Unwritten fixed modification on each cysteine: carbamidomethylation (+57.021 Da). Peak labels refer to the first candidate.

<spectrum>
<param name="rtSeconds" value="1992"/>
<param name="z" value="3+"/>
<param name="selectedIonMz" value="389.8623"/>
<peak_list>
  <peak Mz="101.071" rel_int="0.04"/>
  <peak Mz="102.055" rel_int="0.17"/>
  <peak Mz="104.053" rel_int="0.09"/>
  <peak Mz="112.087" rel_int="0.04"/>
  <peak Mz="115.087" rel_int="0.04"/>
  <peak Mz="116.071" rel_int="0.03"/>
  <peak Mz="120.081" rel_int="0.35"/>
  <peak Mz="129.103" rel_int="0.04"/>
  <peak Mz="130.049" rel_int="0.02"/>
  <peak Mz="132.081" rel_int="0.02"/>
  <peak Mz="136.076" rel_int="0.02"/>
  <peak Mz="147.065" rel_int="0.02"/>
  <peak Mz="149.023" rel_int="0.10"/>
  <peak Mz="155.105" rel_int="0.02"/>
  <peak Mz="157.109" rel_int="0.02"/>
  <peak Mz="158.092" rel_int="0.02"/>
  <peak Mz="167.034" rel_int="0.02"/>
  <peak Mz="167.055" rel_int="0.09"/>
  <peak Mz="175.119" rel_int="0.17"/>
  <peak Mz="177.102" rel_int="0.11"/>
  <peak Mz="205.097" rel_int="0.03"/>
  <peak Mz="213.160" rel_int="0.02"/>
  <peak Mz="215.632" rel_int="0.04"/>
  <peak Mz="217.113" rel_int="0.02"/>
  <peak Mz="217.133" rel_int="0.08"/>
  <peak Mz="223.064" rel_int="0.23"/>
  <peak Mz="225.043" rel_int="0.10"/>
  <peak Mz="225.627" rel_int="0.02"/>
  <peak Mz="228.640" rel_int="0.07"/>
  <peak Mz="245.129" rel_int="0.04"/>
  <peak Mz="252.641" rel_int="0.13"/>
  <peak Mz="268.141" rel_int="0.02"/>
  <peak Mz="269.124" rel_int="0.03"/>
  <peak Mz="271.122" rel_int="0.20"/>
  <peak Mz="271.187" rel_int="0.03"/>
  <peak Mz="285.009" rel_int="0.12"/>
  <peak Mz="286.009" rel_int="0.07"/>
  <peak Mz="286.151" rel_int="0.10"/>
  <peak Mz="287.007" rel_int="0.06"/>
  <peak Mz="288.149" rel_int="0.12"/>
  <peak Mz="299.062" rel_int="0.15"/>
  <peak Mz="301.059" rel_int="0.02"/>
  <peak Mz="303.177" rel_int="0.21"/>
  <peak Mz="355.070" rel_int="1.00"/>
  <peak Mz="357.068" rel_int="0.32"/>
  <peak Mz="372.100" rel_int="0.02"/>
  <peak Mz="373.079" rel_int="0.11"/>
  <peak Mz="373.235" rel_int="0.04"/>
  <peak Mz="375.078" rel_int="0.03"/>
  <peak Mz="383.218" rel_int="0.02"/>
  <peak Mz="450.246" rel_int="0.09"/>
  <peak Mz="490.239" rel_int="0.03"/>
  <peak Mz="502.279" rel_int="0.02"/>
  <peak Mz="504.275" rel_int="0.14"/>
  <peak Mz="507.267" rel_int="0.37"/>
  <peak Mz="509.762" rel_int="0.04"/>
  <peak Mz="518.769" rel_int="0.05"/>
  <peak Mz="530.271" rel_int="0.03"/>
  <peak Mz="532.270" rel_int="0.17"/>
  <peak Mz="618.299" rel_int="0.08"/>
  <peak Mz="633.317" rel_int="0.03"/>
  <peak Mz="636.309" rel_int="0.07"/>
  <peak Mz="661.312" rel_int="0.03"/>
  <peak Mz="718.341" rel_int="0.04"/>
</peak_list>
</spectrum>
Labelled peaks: 101.071 imm(Q), 102.055 imm(E), 104.053 imm(M), 112.087 imm(R-NH3), 120.081 imm(F), 157.109 y1-H2O, 158.092 y1-NH3, 175.119 y1, 217.113 y3-NH3++, 225.627 y3++, 271.122 b2-NH3, 286.151 y2-NH3, 288.149 b2, 303.177 y2, 450.246 y3, 490.239 y4-NH3, 504.275 a4, 507.267 y4, 509.762 y8-H2O++, 518.769 y8++, 530.271 internal RPFE, 532.270 b4, 618.299 y5-H2O, 633.317 a5, 636.309 y5, 661.312 b5, 718.341 b6
Candidates: {"MRPFEGFQR": "99%"}
Modified residues: none; Calculated monoisotopic mass: 1166.5655 Da; Share of listed intensity explained: 45%; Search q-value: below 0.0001; From protein: Heterogeneous nuclear ribonucleoprotein U-like protein 1 (HNRNPUL1, Q9BUJ2); Residues: 518-526; Species: Homo sapiens; Order not fixed by the main ion series: P3-F4

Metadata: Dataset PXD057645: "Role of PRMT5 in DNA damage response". Taxon: Homo sapiens. The study examines PRMT5, a symmetric arginine dimethyltransferase, and its interacting nuclear and mitochondrial proteins in human cells, and evaluates arginine methylation of these partners. Conditions of this sample: treatment: untreated. Cleavage enzyme: trypsin. Data were collected with HCD fragmentation on Orbitrap Exploris 240.